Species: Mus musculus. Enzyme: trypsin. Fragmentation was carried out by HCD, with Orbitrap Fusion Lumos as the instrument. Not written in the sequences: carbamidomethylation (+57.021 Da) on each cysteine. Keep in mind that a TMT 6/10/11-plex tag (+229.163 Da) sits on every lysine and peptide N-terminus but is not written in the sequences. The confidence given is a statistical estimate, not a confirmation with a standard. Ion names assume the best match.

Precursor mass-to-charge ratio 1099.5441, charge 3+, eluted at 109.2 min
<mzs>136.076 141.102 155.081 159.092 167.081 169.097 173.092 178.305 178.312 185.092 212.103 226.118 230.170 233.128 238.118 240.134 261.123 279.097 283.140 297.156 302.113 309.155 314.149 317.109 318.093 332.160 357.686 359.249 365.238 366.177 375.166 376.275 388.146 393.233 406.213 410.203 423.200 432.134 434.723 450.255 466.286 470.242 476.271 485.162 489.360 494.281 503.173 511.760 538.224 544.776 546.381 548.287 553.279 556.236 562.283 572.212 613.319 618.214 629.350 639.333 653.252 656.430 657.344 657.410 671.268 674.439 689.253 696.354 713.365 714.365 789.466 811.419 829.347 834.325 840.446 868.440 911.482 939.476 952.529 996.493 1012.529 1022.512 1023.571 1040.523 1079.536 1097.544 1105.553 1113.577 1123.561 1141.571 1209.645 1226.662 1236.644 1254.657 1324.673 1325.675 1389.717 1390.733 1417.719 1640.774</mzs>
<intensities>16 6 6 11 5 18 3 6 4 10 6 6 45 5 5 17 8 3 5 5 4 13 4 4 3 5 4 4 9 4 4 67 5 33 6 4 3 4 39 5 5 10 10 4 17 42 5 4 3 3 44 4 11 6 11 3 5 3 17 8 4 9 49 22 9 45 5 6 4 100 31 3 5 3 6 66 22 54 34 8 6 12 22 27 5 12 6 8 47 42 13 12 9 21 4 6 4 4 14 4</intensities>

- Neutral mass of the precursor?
  Take the m/z, subtract 1.00728, multiply what remains by 3, and you get 3295.610 Da.

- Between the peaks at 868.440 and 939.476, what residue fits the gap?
  That is a gap of 71.036, so it matches alanine (A) (residue mass 71.037).

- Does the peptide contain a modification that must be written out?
  No, nothing to report.

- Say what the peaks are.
  376.275 (y1), 489.360 (y2), 546.381 (y3), 674.439 (y4), 789.466 (y5), 952.529 (y6), 1023.571 (y7), 1209.645 (y8), 1324.673 (y9), 1640.774 (y13), 393.233 (b1), 494.281 (b2), 657.344 (b3), 714.365 (b4), 811.419 (b5), 868.440 (b6), 939.476 (b7), 1040.523 (b8), 1141.571 (b9), 1254.657 (b10), 1417.719 (b11), 359.249 (y1-NH3), 656.430 (y4-H2O), 657.410 (y4-NH3), 476.271 (b2-H2O), 639.333 (b3-H2O), 696.354 (b4-H2O), 1022.512 (b8-H2O), 1123.561 (b9-H2O), 1236.644 (b10-H2O), 365.238 (a1), 466.286 (a2), 629.350 (a3), 840.446 (a6), 911.482 (a7), 1012.529 (a8), 1113.577 (a9), 1226.662 (a10), 1389.717 (a11), 141.102 (internal PA-CO), 155.081 (internal GP), 169.097 (internal PA), 173.092 (internal AT), 212.103 (internal GPG), 226.118 (internal PGA), 233.128 (internal YP-CO), 240.134 (internal PAA), 261.123 (internal YP), 279.097 (internal YD), 283.140 (internal GPGA), 297.156 (internal PAAG), 302.113 (internal DW), 317.109 (internal GGSD), 318.093 (internal SDD), 332.160 (internal YPA), 375.166 (internal YGPG), 136.076 (immonium Y), 159.092 (immonium W), 230.170 (cleaved tag), 1325.675 (y9 M+1)

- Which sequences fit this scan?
  YTYGPGATTIYPAAGGSDDWAYDQGIK (0.99)

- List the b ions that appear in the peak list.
  b1, b2, b3, b4, b5, b6, b7, b8, b9, b10 and b11.

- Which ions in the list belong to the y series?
  y1, y2, y3, y4, y5, y6, y7, y8, y9 and y13.

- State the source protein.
  Carboxypeptidase B (Cpb1, B2RS76), residues 344 to 370.

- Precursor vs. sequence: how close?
  The computed m/z is 1099.5432; the error is therefore +0.8 ppm.